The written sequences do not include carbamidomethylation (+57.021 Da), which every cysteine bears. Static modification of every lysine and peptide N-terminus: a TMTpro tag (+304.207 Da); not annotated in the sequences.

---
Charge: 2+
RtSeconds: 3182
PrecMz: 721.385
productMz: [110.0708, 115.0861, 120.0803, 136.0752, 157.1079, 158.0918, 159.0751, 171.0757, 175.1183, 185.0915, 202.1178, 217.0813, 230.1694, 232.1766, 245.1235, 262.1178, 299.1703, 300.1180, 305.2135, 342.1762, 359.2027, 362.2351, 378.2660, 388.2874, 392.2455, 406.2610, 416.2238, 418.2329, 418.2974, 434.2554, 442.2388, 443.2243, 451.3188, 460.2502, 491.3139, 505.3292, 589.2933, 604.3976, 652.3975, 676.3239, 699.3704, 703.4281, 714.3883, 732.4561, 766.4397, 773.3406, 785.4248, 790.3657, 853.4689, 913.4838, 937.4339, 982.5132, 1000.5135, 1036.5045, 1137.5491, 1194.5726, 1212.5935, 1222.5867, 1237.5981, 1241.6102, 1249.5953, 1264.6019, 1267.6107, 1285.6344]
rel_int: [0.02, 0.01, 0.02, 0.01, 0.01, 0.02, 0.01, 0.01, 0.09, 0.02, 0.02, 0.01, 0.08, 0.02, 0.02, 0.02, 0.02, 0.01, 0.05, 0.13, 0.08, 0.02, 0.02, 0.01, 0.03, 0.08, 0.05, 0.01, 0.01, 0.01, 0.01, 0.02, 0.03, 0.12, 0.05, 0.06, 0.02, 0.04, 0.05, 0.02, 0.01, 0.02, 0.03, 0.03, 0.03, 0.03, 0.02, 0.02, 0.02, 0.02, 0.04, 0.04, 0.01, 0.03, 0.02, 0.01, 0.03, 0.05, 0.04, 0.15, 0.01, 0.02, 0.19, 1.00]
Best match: TVFNSETPSR, very strong, 99%
Calculated mass: 1440.7533 Da; Intensity explained: 32%; Bond coverage: 8 of 9; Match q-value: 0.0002; Source protein: Target of Myb1 membrane trafficking protein (Tom1, O88746); Residues: 168-177; Measured neutral mass: 1440.755 Da; Order not fixed by the main ion series: P8-S9
Identified fragments:
342.1762,y_3-NH3+
460.2502,y_4+
175.1183,y_1+
359.2027,y_3+
406.2610,b_1+
505.3292,b_2+
305.2135,tag ion
652.3975,b_3+
937.4339,y_8+
982.5132,b_6+
1036.5045,y_9+
766.4397,b_4+
773.3406,y_7-NH3+
120.0803,F immonium
676.3239,y_6+
443.2243,y_4-NH3+
245.1235,y_2-NH3+
853.4689,b_5+
790.3657,y_7+
378.2660,a_1+
589.2933,y_5+
158.0918,y_1-NH3+
442.2388,y_4-H2O+
157.1079,y_1-H2O+

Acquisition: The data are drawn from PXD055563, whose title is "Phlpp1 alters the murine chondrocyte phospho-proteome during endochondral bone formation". Biological source: Mus musculus. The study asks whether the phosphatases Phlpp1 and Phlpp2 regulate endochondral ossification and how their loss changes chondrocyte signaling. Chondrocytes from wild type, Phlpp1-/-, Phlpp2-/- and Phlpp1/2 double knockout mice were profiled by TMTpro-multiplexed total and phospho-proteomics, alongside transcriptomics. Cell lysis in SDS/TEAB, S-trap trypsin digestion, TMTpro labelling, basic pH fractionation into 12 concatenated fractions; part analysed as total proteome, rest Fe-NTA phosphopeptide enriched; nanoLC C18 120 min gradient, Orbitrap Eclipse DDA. Conditions of this sample: material: chondrocytes; extract: total protein (unenriched); fraction: 02. The proteins underwent trypsin digestion.